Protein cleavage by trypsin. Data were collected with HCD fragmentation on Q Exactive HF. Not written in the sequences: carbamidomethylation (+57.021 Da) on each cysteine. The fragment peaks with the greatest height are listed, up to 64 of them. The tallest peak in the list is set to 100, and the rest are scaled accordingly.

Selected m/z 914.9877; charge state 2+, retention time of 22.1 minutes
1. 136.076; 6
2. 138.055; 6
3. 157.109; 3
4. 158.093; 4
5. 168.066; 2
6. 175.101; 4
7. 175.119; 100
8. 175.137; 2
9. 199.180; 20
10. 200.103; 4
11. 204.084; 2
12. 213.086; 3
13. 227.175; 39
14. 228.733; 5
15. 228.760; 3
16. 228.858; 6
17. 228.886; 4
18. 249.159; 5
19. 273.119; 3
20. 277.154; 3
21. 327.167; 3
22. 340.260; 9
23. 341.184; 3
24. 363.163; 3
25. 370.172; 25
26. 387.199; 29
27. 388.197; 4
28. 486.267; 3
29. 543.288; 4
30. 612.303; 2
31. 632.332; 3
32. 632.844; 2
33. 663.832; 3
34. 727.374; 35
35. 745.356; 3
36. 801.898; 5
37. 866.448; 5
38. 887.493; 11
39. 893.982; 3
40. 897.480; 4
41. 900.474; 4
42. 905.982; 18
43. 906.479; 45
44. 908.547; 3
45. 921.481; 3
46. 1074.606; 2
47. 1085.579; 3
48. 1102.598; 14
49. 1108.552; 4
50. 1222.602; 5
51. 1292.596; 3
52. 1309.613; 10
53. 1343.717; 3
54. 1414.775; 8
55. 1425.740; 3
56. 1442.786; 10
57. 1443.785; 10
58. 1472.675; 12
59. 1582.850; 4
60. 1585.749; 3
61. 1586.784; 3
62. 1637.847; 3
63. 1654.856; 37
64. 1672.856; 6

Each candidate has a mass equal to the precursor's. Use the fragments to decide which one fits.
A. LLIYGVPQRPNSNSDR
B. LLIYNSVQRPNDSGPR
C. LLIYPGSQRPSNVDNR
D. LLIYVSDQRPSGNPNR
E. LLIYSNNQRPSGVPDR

Answer: E
The number of matched b and y ions is 7 for A, 7 for B, 7 for C, 9 for D and 14 for E.

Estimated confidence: near certain, 99%
Ion assignments: y(1) (175.12) | p-NH3++ (906.48) | b(2) (227.18) | b(15) (1654.86) | y(7) (727.37) | y(3) (387.20) | y(3)-NH3 (370.17) | a(2) (199.18) | p-H2O++ (905.98) | b(9) (1102.60) | y(13)-NH3 (1472.68) | b(13) M+1 (1443.79) | y(12)-NH3 (1309.61) | b(13) (1442.79) | b(3) (340.26) | a(13) (1414.78) | imm(Y) (136.08) | y(14)++ (801.90) | y(11)-NH3 (1222.60) | y(8)-NH3 (866.45) | internal IY-CO (249.16) | y(5) (543.29) | y(10)-NH3 (1108.55) | y(1)-NH3 (158.09) | y(13)++ (745.36) | internal PSGV (341.18) | b(9)-NH3 (1085.58) | y(12)++ (663.83) | b(12) (1343.72) | internal PD (213.09) | b(13)-NH3 (1425.74) | y(1)-H2O (157.11) | y(4) (486.27) | y(2)-NH3 (273.12) | internal IY (277.15) | a(9) (1074.61)